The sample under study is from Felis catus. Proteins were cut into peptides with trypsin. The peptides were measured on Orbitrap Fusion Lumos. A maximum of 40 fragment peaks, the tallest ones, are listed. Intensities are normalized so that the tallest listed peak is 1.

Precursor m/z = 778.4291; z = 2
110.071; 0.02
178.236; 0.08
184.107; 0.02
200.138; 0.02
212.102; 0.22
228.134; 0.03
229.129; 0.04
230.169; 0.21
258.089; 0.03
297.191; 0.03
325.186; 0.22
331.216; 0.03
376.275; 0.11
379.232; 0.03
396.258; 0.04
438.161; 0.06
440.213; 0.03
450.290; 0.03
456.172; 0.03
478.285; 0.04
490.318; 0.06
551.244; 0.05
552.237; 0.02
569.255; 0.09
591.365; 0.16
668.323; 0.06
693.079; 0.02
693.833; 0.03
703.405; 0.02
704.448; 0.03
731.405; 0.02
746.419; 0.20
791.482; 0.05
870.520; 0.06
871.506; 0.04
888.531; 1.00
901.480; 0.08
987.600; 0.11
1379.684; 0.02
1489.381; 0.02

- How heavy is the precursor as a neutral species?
  Neutral mass: 1554.844 Da; formula: (m/z − 1.00728) × 2.

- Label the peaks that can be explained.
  [(376.275, "y1 +K[TMT6plex]"), (490.318, "y2 +N"), (591.365, "y3 +T"), (704.448, "y4 +I"), (791.482, "y5 +S"), (888.531, "y6 +P"), (987.600, "y7 +V"), (456.172, "b4"), (569.255, "b5 +L"), (668.323, "b6 +V"), (870.520, "y6-H2O"), (871.506, "y6-NH3"), (438.161, "b4-H2O"), (551.244, "b5-H2O"), (184.107, "int PN-CO"), (200.138, "int NL-CO"), (212.102, "int PN"), (228.134, "int NL"), (325.186, "int PNL"), (440.213, "int DPNL"), (230.169, "cleaved tag")]

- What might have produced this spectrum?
  EDPNLVPSITNK[TMT6plex]
Estimated confidence: firm

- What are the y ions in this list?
  y1, y2, y3, y4, y5, y6 and y7.

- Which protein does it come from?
  Cytochrome c oxidase subunit 5B, mitochondrial (COX5B, A0ABI7XDT4), residues 75 to 86.